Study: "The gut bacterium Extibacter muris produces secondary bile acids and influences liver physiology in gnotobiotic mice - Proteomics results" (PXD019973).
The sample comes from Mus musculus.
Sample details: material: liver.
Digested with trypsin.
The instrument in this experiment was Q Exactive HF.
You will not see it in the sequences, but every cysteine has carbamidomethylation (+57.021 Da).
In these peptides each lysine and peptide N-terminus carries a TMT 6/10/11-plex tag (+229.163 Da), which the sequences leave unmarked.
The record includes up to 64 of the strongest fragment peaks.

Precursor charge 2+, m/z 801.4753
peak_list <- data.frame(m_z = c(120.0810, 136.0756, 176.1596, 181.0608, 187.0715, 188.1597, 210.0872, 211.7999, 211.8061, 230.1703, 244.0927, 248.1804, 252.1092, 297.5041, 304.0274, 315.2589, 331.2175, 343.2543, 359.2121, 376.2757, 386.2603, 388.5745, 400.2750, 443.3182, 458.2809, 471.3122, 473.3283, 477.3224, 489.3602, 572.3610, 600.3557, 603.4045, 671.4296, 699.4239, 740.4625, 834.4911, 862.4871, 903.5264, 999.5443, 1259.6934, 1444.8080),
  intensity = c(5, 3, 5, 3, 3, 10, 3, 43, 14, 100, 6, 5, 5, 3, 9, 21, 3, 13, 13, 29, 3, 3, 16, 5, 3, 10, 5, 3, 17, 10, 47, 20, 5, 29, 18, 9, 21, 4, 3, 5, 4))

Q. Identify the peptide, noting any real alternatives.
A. IGAEVYHNLK (very strong)

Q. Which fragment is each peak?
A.
ion	m/z
imm. Y	136.0756
tag ion	230.1703
HN internal	252.1092
a1	315.2589
b1	343.2543
y1	376.2757
b2	400.2750
a3	443.3182
b3	471.3122
y2	489.3602
a4	572.3610
b4	600.3557
y3	603.4045
a5	671.4296
b5	699.4239
y4	740.4625
a6	834.4911
b6	862.4871
y5	903.5264
b7	999.5443
y9	1259.6934

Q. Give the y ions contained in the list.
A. y1, y2, y3, y4, y5 and y9.

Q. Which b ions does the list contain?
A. b1, b2, b3, b4, b5, b6 and b7.